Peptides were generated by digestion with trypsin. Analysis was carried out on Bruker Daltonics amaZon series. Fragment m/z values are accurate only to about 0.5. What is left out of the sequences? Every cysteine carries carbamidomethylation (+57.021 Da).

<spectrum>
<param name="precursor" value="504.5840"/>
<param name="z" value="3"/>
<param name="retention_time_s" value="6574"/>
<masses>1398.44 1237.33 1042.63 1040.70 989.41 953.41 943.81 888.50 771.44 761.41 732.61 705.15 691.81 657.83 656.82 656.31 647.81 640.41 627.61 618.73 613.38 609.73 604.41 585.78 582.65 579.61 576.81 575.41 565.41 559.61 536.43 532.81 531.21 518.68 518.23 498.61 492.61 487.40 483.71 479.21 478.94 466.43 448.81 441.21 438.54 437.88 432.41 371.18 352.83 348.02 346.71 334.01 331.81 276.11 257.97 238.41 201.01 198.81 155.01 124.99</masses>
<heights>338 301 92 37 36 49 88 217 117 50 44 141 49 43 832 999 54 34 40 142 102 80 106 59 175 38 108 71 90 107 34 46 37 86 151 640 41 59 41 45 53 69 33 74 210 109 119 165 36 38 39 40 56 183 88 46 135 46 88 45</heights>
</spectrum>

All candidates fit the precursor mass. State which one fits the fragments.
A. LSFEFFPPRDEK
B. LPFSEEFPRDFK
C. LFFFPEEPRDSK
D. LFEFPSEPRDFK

Answer: A
Counting the matched b and y ions gives 11 for A, 4 for B, 3 for C and 4 for D.

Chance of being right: 0.99
Interpreted peaks: y10 2+ (656.31) | precursor-H2O 3+ (498.61) | y11 (1398.44) | y7 (888.50) | y2 (276.11) | y9 2+ (582.65) | y6 2+ (371.18) | y8 2+ (518.23) | b10 2+ (618.73) | b2 (201.01) | b6 (771.44) | y10 3+ (437.88) | b10-H2O 2+ (609.73) | b3 (348.02)